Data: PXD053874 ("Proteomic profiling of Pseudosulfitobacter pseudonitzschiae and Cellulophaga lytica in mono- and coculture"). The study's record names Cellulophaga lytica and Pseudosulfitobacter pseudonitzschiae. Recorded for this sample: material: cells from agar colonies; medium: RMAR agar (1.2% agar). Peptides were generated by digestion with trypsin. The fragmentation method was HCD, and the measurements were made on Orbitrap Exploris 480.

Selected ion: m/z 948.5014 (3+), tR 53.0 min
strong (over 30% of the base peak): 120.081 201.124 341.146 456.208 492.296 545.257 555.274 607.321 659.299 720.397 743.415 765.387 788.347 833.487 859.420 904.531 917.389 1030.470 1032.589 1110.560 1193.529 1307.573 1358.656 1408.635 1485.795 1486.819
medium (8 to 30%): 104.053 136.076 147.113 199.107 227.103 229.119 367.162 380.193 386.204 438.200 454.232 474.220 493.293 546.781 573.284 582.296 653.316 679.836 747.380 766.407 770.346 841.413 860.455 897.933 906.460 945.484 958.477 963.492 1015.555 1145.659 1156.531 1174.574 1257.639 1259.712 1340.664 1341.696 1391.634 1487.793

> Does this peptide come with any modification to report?
Yes. The peptide carries the following: deamidation on N22.

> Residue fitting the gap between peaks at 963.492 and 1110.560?
The distance between the peaks is 147.068, which fits the residue mass of phenylalanine (F), 147.068.

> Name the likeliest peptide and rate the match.
1. ELHLGGGTPTFFTPENLQALIN[+0.9840]GIFR	98%

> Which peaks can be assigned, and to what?
b6 607.321 | y8 904.531 | imm(F) 120.081 | y13 1485.795 | y4 492.296 | y6 720.397 | y9 1032.589 | y7 833.487 | y13^2 743.415 | b13 1358.656 | int(IN[+0.9840]-CO) 201.124 | b8 765.387 | b11 1110.560 | int(PEN) 341.146 | b8-H2O 747.380 | int(IN[+0.9840]) 229.119 | b3 380.193 | b10 963.492 | b16-NH3^2 841.413 | y11 1259.712 | int(TP) 199.107 | b10-H2O 945.484 | b13-H2O 1340.664 | y10 1145.659 | b13^2 679.836 | b12 1257.639 | int(PENL) 454.232 | b17^2 906.460 | b11-H2O^2 546.781 | y9-NH3 1015.555 | int(PE) 227.103 | b17-NH3^2 897.933